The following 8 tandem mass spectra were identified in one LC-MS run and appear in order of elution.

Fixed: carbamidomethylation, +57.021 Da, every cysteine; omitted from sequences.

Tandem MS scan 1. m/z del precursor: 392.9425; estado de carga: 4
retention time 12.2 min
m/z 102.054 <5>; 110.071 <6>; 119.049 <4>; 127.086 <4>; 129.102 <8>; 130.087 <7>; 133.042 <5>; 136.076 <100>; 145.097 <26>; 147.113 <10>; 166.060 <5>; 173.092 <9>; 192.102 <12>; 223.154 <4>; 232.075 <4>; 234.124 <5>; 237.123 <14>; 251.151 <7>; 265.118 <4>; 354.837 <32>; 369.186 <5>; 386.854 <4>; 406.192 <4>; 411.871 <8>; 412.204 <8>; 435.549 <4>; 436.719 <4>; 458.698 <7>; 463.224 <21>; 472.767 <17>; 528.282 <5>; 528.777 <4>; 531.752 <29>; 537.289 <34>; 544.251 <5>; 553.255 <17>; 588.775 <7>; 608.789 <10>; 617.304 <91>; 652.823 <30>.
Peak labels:
147.113  y1 +K
472.767  y8++
537.289  y9++ +E
617.304  y10++ +C
411.871  y10+++
652.823  y11++ +A
435.549  y11+++
265.118  b2 +YT
129.102  y1-H2O
130.087  y1-NH3
528.282  y9-H2O++
528.777  y9-NH3++
608.789  y10-NH3++
237.123  a2
145.097  internal-TA-CO
173.092  internal-TA
232.075  internal-AC
369.186  internal-PRD
102.054  immonium E
133.042  immonium C(cam)
136.076  immonium Y
412.204  y10+++ M+1
Candidate: YTACETARTPRDK
Match confidence: 90%
Next best: none
Explained intensity: 70%; Organism: Homo sapiens

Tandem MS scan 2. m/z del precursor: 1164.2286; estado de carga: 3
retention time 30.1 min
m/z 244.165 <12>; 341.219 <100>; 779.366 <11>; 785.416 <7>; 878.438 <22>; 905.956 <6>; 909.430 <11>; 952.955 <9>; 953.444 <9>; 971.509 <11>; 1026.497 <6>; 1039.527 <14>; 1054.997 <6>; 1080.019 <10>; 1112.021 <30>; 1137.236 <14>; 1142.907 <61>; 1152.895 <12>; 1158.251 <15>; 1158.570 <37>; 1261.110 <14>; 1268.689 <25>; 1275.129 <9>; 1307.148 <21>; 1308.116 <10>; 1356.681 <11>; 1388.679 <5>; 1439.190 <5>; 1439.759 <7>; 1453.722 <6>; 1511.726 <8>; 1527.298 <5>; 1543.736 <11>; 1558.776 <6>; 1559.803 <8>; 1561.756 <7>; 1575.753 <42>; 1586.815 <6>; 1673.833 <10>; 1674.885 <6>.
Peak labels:
244.165  y2 +PK
341.219  y3 +P
785.416  y7
971.509  y9 +SV
1268.689  y12 +PSI
1439.759  y14 +GN
1586.815  y15 +F
1673.833  y16 +S
905.956  y17++ +H
1307.148  y24++
1356.681  y25++ +V
1453.722  y27++ +GH
1558.776  y29++ +PL
779.366  b8
878.438  b9 +V
909.430  b17++
952.955  b18++ +S
1026.497  b19++ +F
1054.997  b20++ +G
1112.021  b21++ +N
1511.726  b29++
1575.753  b30++ +Q
1561.756  b15-H2O
1388.679  b27-NH3++
1439.190  b28-NH3++
1142.907  p-CH4SO+++
1158.251  p-H2O+++
1158.570  p-NH3+++
Candidate: STGEPLGHVPARM(ox)ETTHSFGNPSISVSTQQPPK
Match confidence: 90%
Next best: none
Explained intensity: 80%; Organism: Homo sapiens

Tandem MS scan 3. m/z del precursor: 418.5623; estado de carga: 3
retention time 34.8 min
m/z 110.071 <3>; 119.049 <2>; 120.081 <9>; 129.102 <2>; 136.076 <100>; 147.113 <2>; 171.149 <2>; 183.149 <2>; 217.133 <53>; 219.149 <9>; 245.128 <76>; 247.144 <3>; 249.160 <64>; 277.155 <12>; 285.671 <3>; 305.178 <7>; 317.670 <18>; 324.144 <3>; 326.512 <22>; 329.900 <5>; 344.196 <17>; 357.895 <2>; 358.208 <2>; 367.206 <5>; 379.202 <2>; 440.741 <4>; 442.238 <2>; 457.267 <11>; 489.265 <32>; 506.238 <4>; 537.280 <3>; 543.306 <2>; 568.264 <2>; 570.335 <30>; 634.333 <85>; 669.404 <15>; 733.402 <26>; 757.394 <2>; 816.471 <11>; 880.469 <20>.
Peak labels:
147.113  y1 +K
537.280  y4 +SRM(ox)
634.333  y5 +P
317.670  y5++
733.402  y6 +V
367.206  y6++
880.469  y7 +F
440.741  y7++
489.265  y8++ +P
326.512  y8+++
277.155  b2 +YL
129.102  y1-H2O
570.335  y5-CH4SO
285.671  y5-CH4SO++
669.404  y6-CH4SO
816.471  y7-CH4SO
457.267  y8-CH4SO++
249.160  a2
217.133  internal-PF-CO
219.149  internal-FV-CO
245.128  internal-PF
247.144  internal-FV
344.196  internal-PFV
120.081  immonium F
136.076  immonium Y
Candidate: YLPFVPSRM(ox)K
Match confidence: 99%
Next best: none
Explained intensity: 94%; Organism: Homo sapiens

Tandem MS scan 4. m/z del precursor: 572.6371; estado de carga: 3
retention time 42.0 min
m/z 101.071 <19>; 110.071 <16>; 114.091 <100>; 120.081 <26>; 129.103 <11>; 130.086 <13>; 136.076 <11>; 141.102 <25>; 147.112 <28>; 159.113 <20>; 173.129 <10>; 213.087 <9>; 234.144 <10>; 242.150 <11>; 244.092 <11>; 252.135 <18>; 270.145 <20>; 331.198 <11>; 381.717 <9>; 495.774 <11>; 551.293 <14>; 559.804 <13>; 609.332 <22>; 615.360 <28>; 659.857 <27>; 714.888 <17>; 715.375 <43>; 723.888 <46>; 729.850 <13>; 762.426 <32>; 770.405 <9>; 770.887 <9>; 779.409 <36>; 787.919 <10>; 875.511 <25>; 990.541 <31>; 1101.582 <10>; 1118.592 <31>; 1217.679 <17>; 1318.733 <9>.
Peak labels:
147.112  y1 +K
234.144  y2 +S
331.198  y3 +P
615.360  y6 +GRA
762.426  y7 +F
381.717  y7++
875.511  y8 +L
990.541  y9 +D
495.774  y9++
1118.592  y10 +Q
559.804  y10++
1217.679  y11 +V
609.332  y11++
1318.733  y12 +T
659.857  y12++
723.888  y13++ +Q
787.919  y14++ +Q
270.145  b2 +(ac)-VQ
129.103  y1-H2O
130.086  y1-NH3
1101.582  y10-NH3
551.293  y10-NH3++
714.888  y13-H2O++
715.375  y13-NH3++
779.409  y14-NH3++
252.135  b2-H2O
114.091  a1
242.150  a2
244.092  internal-QD
101.071  immonium Q
120.081  immonium F
Candidate: (ac)-VQQTVQDLFGRAPSK
Match confidence: 99%
Next best: none
Explained intensity: 85%; Organism: Homo sapiens

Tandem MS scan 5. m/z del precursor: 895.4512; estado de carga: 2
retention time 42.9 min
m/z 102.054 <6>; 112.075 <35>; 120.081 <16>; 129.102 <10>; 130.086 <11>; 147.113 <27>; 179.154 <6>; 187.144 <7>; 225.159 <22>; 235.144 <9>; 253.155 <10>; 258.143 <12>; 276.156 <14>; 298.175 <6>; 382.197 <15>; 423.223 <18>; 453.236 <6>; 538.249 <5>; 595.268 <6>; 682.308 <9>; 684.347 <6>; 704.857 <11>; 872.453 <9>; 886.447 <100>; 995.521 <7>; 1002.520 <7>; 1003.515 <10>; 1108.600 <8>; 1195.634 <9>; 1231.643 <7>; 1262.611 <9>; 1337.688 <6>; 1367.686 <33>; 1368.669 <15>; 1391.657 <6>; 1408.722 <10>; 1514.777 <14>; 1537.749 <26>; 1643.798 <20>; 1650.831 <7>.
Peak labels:
147.113  y1 +K
276.156  y2 +E
423.223  y3 +F
538.249  y4 +D
595.268  y5 +G
682.308  y6 +S
1337.688  y12
1408.722  y13 +A
704.857  y13++
1537.749  y14 +E
1650.831  y15 +I
253.155  b2 +(ac)-PI
382.197  b3 +E
453.236  b4 +A
995.521  b9
1108.600  b10 +L
1195.634  b11 +S
1367.686  b13 +GD
684.347  b13++
1514.777  b14 +F
1643.798  b15 +E
129.102  y1-H2O
130.086  y1-NH3
258.143  y2-H2O
235.144  b2-H2O
112.075  a1
225.159  a2
886.447  p-H2O++
102.054  immonium E
120.081  immonium F
Candidate: (ac)-PIEASIRGELSGDFEK
Match confidence: 99%
Next best: none
Explained intensity: 86%; Organism: Homo sapiens

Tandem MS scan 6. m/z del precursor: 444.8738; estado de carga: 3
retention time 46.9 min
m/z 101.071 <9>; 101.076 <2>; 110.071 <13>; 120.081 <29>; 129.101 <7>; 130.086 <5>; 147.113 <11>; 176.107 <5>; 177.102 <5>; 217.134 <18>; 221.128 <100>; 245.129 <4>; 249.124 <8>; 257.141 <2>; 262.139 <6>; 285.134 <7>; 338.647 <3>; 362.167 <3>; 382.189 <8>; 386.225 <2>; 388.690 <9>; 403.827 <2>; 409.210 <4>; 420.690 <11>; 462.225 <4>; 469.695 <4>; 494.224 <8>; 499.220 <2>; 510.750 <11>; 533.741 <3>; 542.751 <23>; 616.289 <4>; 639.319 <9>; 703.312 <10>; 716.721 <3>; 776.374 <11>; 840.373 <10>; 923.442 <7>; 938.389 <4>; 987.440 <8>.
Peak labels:
147.113  y1 +K
262.139  y2 +D
409.210  y3 +F
703.312  y5 +FM(ox)
840.373  y6 +H
420.690  y6++
987.440  y7 +F
494.224  y7++
542.751  y8++ +P
362.167  y8+++
616.289  y9++ +F
249.124  b2 +TF
129.101  y1-H2O
130.086  y1-NH3
639.319  y5-CH4SO
776.374  y6-CH4SO
388.690  y6-CH4SO++
923.442  y7-CH4SO
462.225  y7-CH4SO++
510.750  y8-CH4SO++
533.741  y8-H2O++
221.128  a2
217.134  internal-FP-CO
245.129  internal-FP
257.141  internal-FH-CO
285.134  internal-FH
382.189  internal-PFH
110.071  immonium H
120.081  immonium F
Candidate: TFPFHFM(ox)FDK
Match confidence: 99%
Next best: none
Explained intensity: 89%; Organism: Homo sapiens

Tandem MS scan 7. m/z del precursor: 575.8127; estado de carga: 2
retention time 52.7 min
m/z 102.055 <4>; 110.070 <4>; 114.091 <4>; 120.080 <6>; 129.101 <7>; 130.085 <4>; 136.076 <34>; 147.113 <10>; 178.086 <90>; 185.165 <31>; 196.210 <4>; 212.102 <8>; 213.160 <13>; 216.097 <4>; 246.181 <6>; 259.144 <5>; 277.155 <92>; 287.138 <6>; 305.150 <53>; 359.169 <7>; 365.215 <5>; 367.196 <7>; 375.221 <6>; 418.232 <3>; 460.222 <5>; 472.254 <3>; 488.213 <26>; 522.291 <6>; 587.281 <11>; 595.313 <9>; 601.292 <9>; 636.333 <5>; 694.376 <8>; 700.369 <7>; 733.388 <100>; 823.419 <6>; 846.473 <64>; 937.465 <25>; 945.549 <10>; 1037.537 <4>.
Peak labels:
147.113  y1 +K
246.181  y2 +V
375.221  y3 +E
522.291  y4 +F
636.333  y5 +N
733.388  y6 +P
367.196  y6++
846.473  y7 +L
945.549  y8 +V
305.150  b2 +(ac)-YV
418.232  b3 +L
129.101  y1-H2O
130.085  y1-NH3
287.138  b2-H2O
178.086  a1
277.155  a2
185.165  internal-VL-CO
212.102  internal-PN
213.160  internal-VL
359.169  internal-PNF
472.254  internal-LPNF
488.213  internal-PNFE
587.281  internal-PNFEV
102.055  immonium E
120.080  immonium F
136.076  immonium Y
Candidate: (ac)-YVLPNFEVK
Match confidence: 99%
Next best: none
Explained intensity: 86%

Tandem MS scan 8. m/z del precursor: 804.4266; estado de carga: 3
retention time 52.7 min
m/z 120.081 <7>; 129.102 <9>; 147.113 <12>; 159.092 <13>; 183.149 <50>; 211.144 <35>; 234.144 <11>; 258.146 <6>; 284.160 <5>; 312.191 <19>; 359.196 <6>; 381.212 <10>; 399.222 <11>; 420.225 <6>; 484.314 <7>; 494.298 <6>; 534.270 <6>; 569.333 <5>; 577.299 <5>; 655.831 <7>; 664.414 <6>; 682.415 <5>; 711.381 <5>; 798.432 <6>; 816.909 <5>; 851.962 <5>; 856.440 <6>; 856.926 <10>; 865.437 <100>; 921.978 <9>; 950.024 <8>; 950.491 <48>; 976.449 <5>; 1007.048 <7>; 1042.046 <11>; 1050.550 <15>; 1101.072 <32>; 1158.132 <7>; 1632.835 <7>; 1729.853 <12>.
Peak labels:
147.113  y1 +K
234.144  y2 +S
420.225  y3 +W
534.270  y4 +N
1632.835  y14
816.909  y14++
1729.853  y15 +P
865.437  y15++
921.978  y16++ +L
950.491  y17++ +G
1050.550  y19++ +SL
1101.072  y20++ +T
211.144  b2 +PL
312.191  b3 +T
399.222  b4 +S
569.333  b6 +LG
682.415  b7 +L
129.102  y1-H2O
856.440  y15-H2O++
856.926  y15-NH3++
1042.046  y19-NH3++
381.212  b4-H2O
494.298  b5-H2O
183.149  a2
798.432  p-H2O+++
258.146  internal-SLG
359.196  internal-TSLG
120.081  immonium F
159.092  immonium W
Candidate: PLTSLGLPPDVQRVDAAFNWSK
Match confidence: 99%
Next best: none
Explained intensity: 88%; Organism: Homo sapiens

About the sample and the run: Sample organism: Homo sapiens. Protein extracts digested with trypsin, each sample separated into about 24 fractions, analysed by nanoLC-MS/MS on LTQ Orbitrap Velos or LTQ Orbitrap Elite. The enzyme used for digestion was trypsin. MS/MS fragmentation: HCD.